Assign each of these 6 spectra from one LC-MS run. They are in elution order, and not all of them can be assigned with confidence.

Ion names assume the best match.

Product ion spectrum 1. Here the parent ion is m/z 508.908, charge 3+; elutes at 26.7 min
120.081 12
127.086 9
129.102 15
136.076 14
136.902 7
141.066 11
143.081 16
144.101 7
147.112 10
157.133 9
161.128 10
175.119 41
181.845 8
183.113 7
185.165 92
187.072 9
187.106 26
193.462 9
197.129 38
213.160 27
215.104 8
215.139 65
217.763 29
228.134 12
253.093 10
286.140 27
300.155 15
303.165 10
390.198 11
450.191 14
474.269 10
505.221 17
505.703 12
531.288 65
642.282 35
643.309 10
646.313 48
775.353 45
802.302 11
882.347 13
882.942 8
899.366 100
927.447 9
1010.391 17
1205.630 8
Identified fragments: none made
Assignment: no reliable match

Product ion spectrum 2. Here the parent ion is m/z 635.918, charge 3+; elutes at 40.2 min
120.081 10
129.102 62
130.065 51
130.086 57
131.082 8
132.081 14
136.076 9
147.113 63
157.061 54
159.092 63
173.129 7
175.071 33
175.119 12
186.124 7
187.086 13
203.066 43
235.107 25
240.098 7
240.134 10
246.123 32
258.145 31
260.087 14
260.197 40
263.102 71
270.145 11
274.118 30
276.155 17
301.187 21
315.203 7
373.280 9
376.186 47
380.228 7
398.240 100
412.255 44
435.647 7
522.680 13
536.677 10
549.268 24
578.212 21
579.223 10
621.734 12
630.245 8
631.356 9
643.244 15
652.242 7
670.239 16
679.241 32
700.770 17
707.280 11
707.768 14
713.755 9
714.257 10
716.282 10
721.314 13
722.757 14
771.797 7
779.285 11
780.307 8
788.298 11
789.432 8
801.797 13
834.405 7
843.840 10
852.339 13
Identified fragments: y1 +K 147.113, y2 +E 276.155, y4 +SW 549.268, y6 +GD 721.314, y7 +L 834.405, y13²⁺ 716.282, y14²⁺ +Q 780.307, y16²⁺ +GS 852.339, b2 +SD 203.066, b3 +G 260.087, y1-H2O 129.102, y1-NH3 130.086, y2-H2O 258.145, y13-H2O²⁺ 707.280, y13-NH3²⁺ 707.768, y14-NH3²⁺ 771.797, y16-NH3²⁺ 843.840, a2 175.071, prec-NH3³⁺ 630.245, W immonium 159.092
Assignment: SDGSQAASSNELGDSWEK plus a calcium ion in place of two protons (+37.947 Da), site not determined (90%)

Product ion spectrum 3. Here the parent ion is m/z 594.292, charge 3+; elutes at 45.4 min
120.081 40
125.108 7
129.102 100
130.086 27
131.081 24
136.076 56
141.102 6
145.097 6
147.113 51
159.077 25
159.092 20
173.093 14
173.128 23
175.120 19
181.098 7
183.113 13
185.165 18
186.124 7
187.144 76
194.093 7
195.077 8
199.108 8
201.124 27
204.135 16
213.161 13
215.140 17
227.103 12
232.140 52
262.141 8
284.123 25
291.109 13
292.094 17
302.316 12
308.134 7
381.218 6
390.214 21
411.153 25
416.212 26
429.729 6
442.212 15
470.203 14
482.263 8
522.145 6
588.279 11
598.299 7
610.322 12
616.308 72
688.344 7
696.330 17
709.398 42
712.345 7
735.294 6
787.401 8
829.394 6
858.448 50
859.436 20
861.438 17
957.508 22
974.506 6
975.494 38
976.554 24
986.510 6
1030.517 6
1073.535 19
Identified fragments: y1 +K 147.113, y3 +GW 390.214, y5 +PE 616.308, y8 +GGK 858.448, y8²⁺ 429.729, y9 +V 957.508, b2 +N(-17.03)P 195.077, b14²⁺ 696.330, y1-H2O 129.102, y1-NH3 130.086, y5-H2O 598.299, b3-H2O 291.109, b3-NH3 292.094, b5-NH3 522.145, b7-H2O 735.294, prec-H2O³⁺ 588.279, int. PEG 284.123, int. PEGW 470.203, W immonium 159.092
Assignment: N(-17.03)PNDDLTAVGGKPEGWK (25%); NPN(-17.03)DDLTAVGGKPEGWK (10%)

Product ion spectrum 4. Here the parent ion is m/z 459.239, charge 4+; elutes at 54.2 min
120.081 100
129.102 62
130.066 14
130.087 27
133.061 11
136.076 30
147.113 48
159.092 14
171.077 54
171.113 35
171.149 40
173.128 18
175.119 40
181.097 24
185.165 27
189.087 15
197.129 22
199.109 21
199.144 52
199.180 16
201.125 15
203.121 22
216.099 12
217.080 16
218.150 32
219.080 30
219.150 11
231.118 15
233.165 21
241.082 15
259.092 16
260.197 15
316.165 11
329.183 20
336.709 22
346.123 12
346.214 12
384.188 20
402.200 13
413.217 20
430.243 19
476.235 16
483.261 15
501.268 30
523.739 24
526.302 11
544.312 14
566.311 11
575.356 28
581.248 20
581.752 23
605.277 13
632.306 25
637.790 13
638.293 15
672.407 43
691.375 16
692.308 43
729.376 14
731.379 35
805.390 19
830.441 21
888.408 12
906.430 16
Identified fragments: y1 +K 147.113, y2 +A 218.150, y4 +EE 476.235, y5 +E 605.277, y6 +S 692.308, y7 +L 805.390, y8 +T 906.430, b4 402.200, b5 +V 501.268, b6 +M 632.306, b7 +V 731.379, b8 +V 830.441, y1-H2O 129.102, y1-NH3 130.087, y2-NH3 201.125, y3-H2O 329.183, b4-H2O 384.188, b5-H2O 483.261, int. SEE 346.123, y2 isotope 219.150
Assignment: KGESVMVVPTLSEEEAK picked at isotope +1 (99%)
Molecular formula: C78H133N19O29S | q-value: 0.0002 | Residues the ladder does not order: K1-S4

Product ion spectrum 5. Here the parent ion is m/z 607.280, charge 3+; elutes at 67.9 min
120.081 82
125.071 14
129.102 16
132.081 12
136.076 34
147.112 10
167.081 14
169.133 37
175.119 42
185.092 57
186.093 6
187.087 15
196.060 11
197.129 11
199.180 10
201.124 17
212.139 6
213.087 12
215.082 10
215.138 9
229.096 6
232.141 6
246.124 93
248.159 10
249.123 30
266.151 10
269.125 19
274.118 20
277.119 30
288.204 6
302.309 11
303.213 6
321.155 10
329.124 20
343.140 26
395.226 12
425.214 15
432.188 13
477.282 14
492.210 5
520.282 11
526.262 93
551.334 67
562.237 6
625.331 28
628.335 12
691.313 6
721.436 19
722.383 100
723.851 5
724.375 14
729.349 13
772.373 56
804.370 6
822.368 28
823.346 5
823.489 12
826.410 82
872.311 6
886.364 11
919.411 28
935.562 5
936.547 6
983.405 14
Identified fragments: y1 +R 175.119, y3 +SY 425.214, y4 +T 526.262, y5 +V 625.331, y6 +P 722.383, y13²⁺ 804.370, b2 +DP 213.087, y2-NH3 321.155, y13-CH4SO²⁺ 772.373, b8-CH4SO 919.411, a2 185.092, Y immonium 136.076
Assignment: DPPYM(+15.99)VELDPVTSYR, carrying a sodium ion in place of a proton (+21.982 Da) at an undetermined site (65%); DPP(+15.99)YMVELDPVTSYR plus a sodium ion in place of a proton (+21.982 Da), site not determined (20%)

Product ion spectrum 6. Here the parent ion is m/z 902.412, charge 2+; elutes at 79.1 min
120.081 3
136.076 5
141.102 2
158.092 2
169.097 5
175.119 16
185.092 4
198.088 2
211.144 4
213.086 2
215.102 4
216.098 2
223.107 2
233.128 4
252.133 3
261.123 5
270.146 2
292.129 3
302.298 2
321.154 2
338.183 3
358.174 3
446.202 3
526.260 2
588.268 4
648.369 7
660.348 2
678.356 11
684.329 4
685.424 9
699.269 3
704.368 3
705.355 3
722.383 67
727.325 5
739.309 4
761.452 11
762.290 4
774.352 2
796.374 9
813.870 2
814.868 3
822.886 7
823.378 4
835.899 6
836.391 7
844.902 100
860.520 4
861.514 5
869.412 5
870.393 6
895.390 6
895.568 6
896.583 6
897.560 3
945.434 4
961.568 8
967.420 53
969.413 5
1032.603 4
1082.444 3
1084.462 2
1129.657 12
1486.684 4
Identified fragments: y1 +R 175.119, y2 +Y 338.183, y4 +TS 526.260, y6 +PV 722.383, y13²⁺ 796.374, y14²⁺ +P 844.902, b2 +DP 213.086, b8 967.420, b9 +D 1082.444, y1-NH3 158.092, y2-NH3 321.154, y6-H2O 704.368, y6-NH3 705.355, y14-H2O²⁺ 835.899, y14-NH3²⁺ 836.391, b3-H2O 292.129, a2 185.092, int. PY-CO 233.128, int. PY 261.123, int. PPY 358.174, int. PPYMVE(+21.98) 739.309, Y immonium 136.076
Assignment: DPPYMVELDPVTSYR, carrying a sodium ion in place of a proton (+21.982 Da) at an undetermined site (90%)

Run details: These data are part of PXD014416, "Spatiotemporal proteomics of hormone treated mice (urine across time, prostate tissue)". The origin of the sample is Mus musculus. A mouse model of hormone-induced urinary dysfunction (bladder outlet obstruction) was studied by label-free proteomics. Urine was collected from the same mice before and after 2, 4 and 8 weeks of hormone pellet treatment, and prostate tissue from treated and untreated mice was collected after 8 weeks. Urine: 3 kDa filter, urea in-solution trypsin digestion, C18 desalting. Prostate: SDS/deoxycholate homogenization, 30 kDa filter-aided trypsin digestion, SCX and C18 cleanup. NanoLC C18, Q Exactive HF, top-15 DDA HCD, label-free. Protease for the digest: trypsin. These are HCD spectra.